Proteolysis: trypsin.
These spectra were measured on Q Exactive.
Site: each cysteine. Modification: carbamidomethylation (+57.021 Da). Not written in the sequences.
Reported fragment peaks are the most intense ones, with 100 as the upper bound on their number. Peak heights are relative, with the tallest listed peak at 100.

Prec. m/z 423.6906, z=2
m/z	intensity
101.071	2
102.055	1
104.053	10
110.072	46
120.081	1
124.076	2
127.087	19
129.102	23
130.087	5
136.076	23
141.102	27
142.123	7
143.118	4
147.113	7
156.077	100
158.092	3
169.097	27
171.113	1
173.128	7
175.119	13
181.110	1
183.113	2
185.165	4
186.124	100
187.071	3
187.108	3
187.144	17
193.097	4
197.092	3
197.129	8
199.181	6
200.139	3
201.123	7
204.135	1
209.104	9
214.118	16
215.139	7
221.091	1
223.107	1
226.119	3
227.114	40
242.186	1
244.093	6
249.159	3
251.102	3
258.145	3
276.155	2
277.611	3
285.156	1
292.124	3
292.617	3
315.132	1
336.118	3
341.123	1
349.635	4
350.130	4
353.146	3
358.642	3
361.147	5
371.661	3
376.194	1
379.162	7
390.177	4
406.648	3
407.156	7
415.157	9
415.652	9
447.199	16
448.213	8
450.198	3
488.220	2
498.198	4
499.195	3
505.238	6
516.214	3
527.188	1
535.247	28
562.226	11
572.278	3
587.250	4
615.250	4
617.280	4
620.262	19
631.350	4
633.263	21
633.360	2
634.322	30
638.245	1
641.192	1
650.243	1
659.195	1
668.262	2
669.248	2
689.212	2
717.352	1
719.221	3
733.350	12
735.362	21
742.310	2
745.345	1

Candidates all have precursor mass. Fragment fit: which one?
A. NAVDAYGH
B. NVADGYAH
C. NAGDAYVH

B (NVADGYAH). b and y ions matched to peaks: 4 for A, 9 for B and 1 for C.

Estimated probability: 99%
Matched peaks: {"110.07": "imm(H)", "136.08": "imm(Y)", "143.12": "internal-VA-28", "156.08": "y1", "171.11": "internal-VA", "186.12": "a2", "187.07": "internal-AD", "193.10": "internal-GY-28", "197.09": "b2-17", "209.10": "y2-18", "214.12": "b2", "221.09": "internal-GY", "227.11": "y2", "244.09": "internal-ADG", "285.16": "b3", "336.12": "internal-DGY", "390.18": "y3", "407.16": "internal-ADGY", "447.20": "y4", "562.23": "y5", "615.25": "y6-18", "620.26": "b6", "633.26": "y6"}